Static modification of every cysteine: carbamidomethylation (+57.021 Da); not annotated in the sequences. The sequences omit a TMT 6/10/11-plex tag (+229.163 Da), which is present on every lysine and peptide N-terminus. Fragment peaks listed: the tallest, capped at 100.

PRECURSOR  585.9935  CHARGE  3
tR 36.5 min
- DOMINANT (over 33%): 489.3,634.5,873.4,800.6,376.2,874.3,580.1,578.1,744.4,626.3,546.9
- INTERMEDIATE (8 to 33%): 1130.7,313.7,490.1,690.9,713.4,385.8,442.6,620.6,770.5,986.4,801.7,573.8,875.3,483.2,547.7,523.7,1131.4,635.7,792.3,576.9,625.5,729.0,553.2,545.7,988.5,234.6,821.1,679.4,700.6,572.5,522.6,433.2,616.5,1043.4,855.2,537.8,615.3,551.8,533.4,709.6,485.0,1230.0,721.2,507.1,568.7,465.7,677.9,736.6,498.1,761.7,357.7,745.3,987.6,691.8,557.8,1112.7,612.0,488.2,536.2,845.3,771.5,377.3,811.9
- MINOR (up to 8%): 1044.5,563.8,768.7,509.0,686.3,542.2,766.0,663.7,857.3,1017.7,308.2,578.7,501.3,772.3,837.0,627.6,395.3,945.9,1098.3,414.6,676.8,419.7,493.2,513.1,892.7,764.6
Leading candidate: AAENEEIGSHIK
Estimated probability: 0.99
Modified residues: only the fixed ones
Elemental formula: C70[13C]8H128N18[15N]2O25
Precursor error: +1.0 ppm
Matched intensity: 42%
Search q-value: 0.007
Source protein: Talin-1 (TLN1, Q9Y490)
What each peak is:
y2 489.3
b10^2 634.5
b6 873.4
y1 376.2
p-H2O^3 580.1
b5 744.4
y3 626.3
b9 1130.7
y3^2 313.7
b11^2 690.9
y4 713.4
y5^2 385.8
y6^2 442.6
y5 770.5
b7 986.4
b8 1043.4
b4 615.3
y7^2 507.1
b5+i 745.3
b7+i 987.6
y5+i 771.5
y1+i 377.3
b8+i 1044.5
b3 501.3

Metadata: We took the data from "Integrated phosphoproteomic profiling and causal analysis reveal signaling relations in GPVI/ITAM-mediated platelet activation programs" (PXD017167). Derived from Homo sapiens. The study maps phosphorylation signaling events during GPVI/ITAM-mediated stimulation of human platelets using a TMT-based phosphoproteomics workflow with causal inference analysis. Washed platelets from healthy donors were stimulated with the GPVI agonist CRP-XL under two conditions (with or without secondary-mediator inhibitors, both with Integrilin), and the multiplexed samples were enriched for phosphotyrosine peptides and then for phosphopeptides with TiO2. Enzyme used for proteolysis: trypsin. Fragmentation | CID. Expect fragment mass errors of up to 0.5 m/z.